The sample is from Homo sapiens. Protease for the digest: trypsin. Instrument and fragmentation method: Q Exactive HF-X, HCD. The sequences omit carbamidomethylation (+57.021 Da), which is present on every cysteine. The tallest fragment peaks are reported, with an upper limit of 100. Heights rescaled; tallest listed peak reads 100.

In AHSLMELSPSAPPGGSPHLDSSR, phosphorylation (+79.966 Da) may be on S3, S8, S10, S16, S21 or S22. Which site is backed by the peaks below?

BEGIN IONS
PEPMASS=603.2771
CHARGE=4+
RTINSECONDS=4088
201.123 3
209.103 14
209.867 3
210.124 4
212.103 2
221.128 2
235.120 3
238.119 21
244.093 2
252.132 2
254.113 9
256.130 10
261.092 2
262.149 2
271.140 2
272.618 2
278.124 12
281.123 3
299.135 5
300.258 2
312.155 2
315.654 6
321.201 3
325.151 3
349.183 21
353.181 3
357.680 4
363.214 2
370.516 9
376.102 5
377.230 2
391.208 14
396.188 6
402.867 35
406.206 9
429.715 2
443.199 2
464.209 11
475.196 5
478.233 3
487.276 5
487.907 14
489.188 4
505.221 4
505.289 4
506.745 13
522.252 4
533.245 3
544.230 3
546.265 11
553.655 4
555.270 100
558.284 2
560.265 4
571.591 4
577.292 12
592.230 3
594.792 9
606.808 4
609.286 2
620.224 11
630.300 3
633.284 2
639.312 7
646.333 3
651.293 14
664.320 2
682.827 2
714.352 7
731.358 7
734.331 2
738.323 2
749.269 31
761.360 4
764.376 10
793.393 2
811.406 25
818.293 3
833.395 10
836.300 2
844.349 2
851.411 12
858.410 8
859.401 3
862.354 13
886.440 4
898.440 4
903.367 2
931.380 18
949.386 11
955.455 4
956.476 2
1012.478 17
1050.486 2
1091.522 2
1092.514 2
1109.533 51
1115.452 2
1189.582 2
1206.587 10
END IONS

S3 is the modified position, so the peptide reads AHS(ph)LMELSPSAPPGGSPHLDSSR. b5 at 620.224, b6 at 749.269 and b7 at 862.354 can be explained by S3 but not by S8. S3 fits y15(3+) at 487.907, b6 at 749.269 and b7 at 862.354; the alternative, S10, fails to. y12(3+) at 402.867, y11(2+) at 555.270 and y11 at 1109.533 will fit S3 but will not fit S16.

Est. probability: 99%
Explained peaks:
555.270 y11(2+)
1109.533 y11
402.867 y12(3+)
749.269 b6
811.406 y7
349.183 y3
238.119 internal-PSA-H2O
931.380 b8-H2O
1012.478 y10
487.907 y15(3+)
391.208 b4-H3PO4
209.103 b2
506.745 y10(2+)
862.354 b7
577.292 y5
851.411 b8-H3PO4
278.124 b3-H3PO4
949.386 b8
546.265 y11-H2O(2+)
620.224 b5
464.209 y4
764.376 b7-H3PO4
256.130 internal-PSA
1206.587 y12
370.516 y11(3+)
594.792 y12-H2O(2+)
406.206 y7(2+)
639.312 y13(2+)
731.358 y15(2+)
714.352 y6
396.188 internal-PPGGS
299.135 internal-PGGS
475.196 b8(2+)
376.102 b3
955.455 y9
357.680 y6(2+)
489.188 b4
898.440 y8
560.265 y5-NH3
522.252 b5-H3PO4
235.120 internal-PH
201.123 internal-LS
478.233 y9(2+)
353.181 internal-PSAP
592.230 a5
533.245 internal-PGGSPH
1092.514 y11-NH3
271.140 y7(3+)
212.103 internal-PGG
844.349 b7-H2O
262.149 y2
1091.522 y11-H2O
252.132 internal-PPG
682.827 y14(2+)
1115.452 b10-H2O
261.092 internal-ME
793.393 y7-H2O